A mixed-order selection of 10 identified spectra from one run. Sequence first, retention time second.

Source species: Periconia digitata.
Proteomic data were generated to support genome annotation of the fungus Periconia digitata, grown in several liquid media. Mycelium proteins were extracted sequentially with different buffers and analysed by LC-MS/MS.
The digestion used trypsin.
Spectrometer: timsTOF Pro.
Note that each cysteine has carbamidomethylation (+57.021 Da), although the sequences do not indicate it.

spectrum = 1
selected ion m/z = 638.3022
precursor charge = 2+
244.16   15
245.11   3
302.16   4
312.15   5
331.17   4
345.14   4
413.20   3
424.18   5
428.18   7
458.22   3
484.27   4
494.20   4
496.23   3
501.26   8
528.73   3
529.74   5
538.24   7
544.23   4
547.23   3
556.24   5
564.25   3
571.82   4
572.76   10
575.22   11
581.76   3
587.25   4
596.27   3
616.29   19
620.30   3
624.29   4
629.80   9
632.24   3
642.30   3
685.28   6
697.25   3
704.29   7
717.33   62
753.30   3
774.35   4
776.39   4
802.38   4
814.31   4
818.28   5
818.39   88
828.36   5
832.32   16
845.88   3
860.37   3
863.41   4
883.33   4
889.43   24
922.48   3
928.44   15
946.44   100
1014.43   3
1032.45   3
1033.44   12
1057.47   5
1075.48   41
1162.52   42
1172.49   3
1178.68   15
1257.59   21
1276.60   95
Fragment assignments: y2 +PK (244.16) | y5 +AAD (501.26) | y6 +D (616.29) | y7 +T (717.33) | y8 +T (818.39) | y9 +A (889.43) | y10 +G (946.44) | y11 +E (1075.48) | y11²⁺ (538.24) | y12 +S (1162.52) | y12²⁺ (581.76) | b5 (458.22) | b11 (1032.45) | y4-NH3 (413.20) | y10-H2O (928.44) | y11-H2O (1057.47) | y11-NH3²⁺ (529.74) | y12-H2O²⁺ (572.76) | b3-H2O (312.15) | b7-H2O (642.30) | b9-H2O (828.36) | b11-H2O (1014.43) | prec-NH3²⁺ (629.80)
Peptide call: LSEGATTDAADPK (secure)
RT (min): 10.6

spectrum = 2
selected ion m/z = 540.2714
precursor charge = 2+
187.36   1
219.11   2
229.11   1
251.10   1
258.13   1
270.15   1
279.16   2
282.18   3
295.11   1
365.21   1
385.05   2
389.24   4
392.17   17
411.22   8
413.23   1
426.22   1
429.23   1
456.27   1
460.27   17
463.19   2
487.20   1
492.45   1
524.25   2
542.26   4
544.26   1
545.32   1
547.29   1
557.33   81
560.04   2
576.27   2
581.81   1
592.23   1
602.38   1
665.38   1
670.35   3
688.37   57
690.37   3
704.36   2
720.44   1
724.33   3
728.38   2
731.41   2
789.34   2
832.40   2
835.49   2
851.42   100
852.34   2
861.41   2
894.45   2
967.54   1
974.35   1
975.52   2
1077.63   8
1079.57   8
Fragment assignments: y3 +LEK (389.24) | y4 +A (460.27) | y5 +P (557.33) | y6 +M (688.37) | y7 +Y (851.42) | y7²⁺ (426.22) | b3 +DLY (392.17) | y6-H2O (670.35) | internal-PALE (411.22)
Peptide call: DLYMPALEK (secure)
RT (min): 30.7

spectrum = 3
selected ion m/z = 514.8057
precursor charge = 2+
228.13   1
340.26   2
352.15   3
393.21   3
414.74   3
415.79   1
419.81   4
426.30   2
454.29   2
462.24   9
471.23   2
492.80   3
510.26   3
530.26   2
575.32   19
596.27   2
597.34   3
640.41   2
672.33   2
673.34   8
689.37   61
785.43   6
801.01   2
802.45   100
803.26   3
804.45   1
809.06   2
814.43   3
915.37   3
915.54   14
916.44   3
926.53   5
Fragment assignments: y3 +WTR (462.24) | y4 +I (575.32) | y5 +N (689.37) | y6 +L (802.45) | y7 +L (915.54) | b3 +LLL (340.26) | b4 +N (454.29) | y5-NH3 (672.33) | y6-NH3 (785.43) | internal-LN (228.13)
Peptide call: LLLNIWTR (probable)
RT (min): 35.7

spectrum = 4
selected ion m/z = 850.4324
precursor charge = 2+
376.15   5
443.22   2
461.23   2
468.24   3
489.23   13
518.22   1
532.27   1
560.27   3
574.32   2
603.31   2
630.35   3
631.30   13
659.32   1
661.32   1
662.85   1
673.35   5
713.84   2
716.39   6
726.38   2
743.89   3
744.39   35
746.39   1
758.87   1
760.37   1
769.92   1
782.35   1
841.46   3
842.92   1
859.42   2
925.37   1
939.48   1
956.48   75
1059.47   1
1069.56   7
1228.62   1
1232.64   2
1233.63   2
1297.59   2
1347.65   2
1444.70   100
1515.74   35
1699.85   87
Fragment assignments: y5 (630.35) | y7 +ND (859.42) | y8 +P (956.48) | y9 +I (1069.56) | y10 +Y (1232.64) | y11 +D (1347.65) | y12 +P (1444.70) | y13 +A (1515.74) | b5 (468.24) | b6 +Y (631.30) | b7 +I (744.39) | b8 +P (841.46) | b7-H2O (726.38) | a6 (603.31) | a7 (716.39) | prec (1699.85) | internal-PDY (376.15) | internal-PDYI (489.23) | y10 M+1 (1233.63)
Peptide call: IAAPDYIPNDQDVLR (secure)
RT (min): 31.0

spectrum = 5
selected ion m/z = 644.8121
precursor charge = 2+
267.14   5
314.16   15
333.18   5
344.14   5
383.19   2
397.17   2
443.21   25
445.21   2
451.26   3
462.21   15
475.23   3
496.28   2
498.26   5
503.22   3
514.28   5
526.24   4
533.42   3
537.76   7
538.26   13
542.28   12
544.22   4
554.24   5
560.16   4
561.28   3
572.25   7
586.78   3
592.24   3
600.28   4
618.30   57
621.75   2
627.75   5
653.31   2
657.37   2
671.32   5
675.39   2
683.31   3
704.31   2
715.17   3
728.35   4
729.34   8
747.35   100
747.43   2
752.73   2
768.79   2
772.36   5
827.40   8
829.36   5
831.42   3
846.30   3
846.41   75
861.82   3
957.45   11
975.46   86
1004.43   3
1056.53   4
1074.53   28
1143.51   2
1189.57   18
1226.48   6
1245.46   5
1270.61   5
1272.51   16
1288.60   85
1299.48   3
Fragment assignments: y3 +EGK (333.18) | y4 +E (462.21) | y5 +V (561.28) | y6 +G (618.30) | y7 +E (747.35) | y8 +V (846.41) | y9 +E (975.46) | y10 +V (1074.53) | y10²⁺ (537.76) | y11 +D (1189.57) | b3 +VDV (314.16) | b4 +E (443.21) | b5 +V (542.28) | b6 +E (671.32) | b7 +G (728.35) | b8 +V (827.40) | y7-H2O (729.34) | y9-H2O (957.45) | y10-H2O (1056.53) | b6-H2O (653.31) | a5 (514.28) | internal-DVE (344.14)
Peptide call: VDVEVEGVEEGK (secure)
RT (min): 20.1

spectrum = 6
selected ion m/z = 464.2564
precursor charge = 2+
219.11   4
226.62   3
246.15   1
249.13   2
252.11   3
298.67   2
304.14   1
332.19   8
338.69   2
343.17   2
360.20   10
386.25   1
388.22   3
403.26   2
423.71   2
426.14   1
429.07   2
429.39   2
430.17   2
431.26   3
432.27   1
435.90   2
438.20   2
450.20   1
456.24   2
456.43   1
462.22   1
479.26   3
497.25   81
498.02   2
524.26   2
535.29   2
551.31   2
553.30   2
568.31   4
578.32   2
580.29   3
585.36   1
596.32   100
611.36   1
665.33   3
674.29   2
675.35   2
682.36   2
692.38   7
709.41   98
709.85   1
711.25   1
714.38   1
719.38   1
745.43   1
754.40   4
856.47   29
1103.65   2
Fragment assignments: y2 +AR (246.15) | y3 +N (360.20) | y4 +H (497.25) | y4²⁺ (249.13) | y5 +V (596.32) | y5²⁺ (298.67) | y6 +L (709.41) | y7 +F (856.47) | b2 +AF (219.11) | b3 +L (332.19) | b4 +V (431.26) | b5 +H (568.31) | b6 +N (682.36) | y3-NH3 (343.17) | y6-NH3 (692.38) | b6-NH3 (665.33) | internal-HN (252.11)
Peptide call: AFLVHNAR (secure)
RT (min): 9.4

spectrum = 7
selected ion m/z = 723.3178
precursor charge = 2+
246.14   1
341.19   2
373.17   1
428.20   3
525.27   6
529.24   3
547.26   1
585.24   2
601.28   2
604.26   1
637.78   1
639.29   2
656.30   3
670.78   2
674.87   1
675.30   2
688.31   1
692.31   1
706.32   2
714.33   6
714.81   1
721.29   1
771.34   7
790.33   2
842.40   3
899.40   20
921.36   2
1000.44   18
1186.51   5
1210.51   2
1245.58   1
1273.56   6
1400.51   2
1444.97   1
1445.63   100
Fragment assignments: y3 +HGK (341.19) | y5 +PS (525.27) | y6 +M (656.30) | y7 +D (771.34) | y9 +GA (899.40) | y10 +T (1000.44) | y11 +W (1186.51) | y12 +S (1273.56) | b6 (604.26) | b7 +A (675.30) | b8 +D (790.33) | b9 +M (921.36) | y6-NH3 (639.29) | y11-NH3²⁺ (585.24) | b4-H2O (428.20) | b5-H2O (529.24) | prec-H2O²⁺ (714.33) | prec-NH3²⁺ (714.81) | prec (1445.63)
Peptide call: ATSWTGADMPSHGK (secure)
RT (min): 12.3

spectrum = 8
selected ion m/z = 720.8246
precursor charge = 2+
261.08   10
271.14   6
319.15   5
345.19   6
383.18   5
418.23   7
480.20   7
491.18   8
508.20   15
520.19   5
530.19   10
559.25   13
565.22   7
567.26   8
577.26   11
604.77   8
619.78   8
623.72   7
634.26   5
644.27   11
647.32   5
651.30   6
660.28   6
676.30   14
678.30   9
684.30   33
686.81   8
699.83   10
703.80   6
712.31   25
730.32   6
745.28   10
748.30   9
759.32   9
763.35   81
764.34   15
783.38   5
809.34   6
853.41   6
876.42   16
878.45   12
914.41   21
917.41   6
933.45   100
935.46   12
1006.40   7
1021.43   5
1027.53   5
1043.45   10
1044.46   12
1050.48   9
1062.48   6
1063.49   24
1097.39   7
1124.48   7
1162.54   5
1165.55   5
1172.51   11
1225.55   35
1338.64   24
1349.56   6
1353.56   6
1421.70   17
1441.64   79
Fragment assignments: y3 +DGK (319.15) | y4 +V (418.23) | y6 +EE (676.30) | y7 +S (763.35) | y8 +I (876.42) | y9 +G (933.45) | y10 +E (1062.48) | y11 +Y (1225.55) | b4 (508.20) | b5 +G (565.22) | b6 +I (678.30) | y10-H2O (1044.46) | y11-NH3²⁺ (604.77) | b4-NH3 (491.18) | b7-NH3 (748.30) | b9-NH3 (1006.40) | prec-NH3²⁺ (712.31)
Peptide call: TNYEGISEEVDGK (secure)
Likely also present: AQAQEMVYQSMR (2+), giving b3 (271.14) | y6 (783.38) | y7 (914.41) | y8 (1043.45)
RT (min): 19.2

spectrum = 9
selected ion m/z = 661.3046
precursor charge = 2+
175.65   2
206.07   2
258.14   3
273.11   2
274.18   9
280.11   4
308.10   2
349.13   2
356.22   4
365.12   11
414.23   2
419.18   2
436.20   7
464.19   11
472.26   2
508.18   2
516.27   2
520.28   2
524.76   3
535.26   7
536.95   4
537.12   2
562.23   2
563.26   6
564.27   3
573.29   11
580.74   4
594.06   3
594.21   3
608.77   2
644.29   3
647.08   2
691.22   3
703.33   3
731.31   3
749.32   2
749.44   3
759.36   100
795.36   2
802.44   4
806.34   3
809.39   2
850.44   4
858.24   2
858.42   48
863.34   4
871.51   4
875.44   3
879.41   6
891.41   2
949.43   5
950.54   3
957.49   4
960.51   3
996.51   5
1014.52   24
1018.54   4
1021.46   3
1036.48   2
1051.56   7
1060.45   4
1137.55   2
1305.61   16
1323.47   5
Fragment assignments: y2 +VR (274.18) | y5 +SPD (573.29) | y7 +GE (759.36) | y8 +V (858.42) | y9 +V (957.49) | y10 +G (1014.52) | b2 +CF (308.10) | b3 +G (365.12) | b4 +V (464.19) | b5 +V (563.26) | b7 +GE (749.32) | y10-H2O (996.51) | b7-H2O (731.31) | a4 (436.20) | a5 (535.26)
Peptide call: CFGVVGESPDVR (secure)
RT (min): 23.5

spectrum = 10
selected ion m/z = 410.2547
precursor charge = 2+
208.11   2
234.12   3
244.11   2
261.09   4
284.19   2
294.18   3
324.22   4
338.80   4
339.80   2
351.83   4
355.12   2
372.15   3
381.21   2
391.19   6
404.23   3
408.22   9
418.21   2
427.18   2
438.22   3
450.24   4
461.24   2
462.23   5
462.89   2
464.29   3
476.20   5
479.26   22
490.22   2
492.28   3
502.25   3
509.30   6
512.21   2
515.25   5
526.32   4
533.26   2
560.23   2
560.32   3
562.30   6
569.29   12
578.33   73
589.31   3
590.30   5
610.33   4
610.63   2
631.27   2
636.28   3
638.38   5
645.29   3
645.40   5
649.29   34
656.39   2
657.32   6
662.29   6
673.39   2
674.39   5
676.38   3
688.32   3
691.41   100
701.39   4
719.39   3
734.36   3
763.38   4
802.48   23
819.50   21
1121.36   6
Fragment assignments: y2 +FK (294.18) | y3 +N (408.22) | y4 +A (479.26) | y5 +V (578.33) | y6 +I (691.41) | b5 (526.32) | b6 +F (673.39) | y3-NH3 (391.19) | y4-H2O (461.24) | y4-NH3 (462.23) | y6-NH3 (674.39) | b3-NH3 (324.22) | b5-NH3 (509.30) | a6 (645.40) | prec (819.50) | internal-IVA (284.19)
Peptide call: KIVANFK (secure)
RT (min): 8.1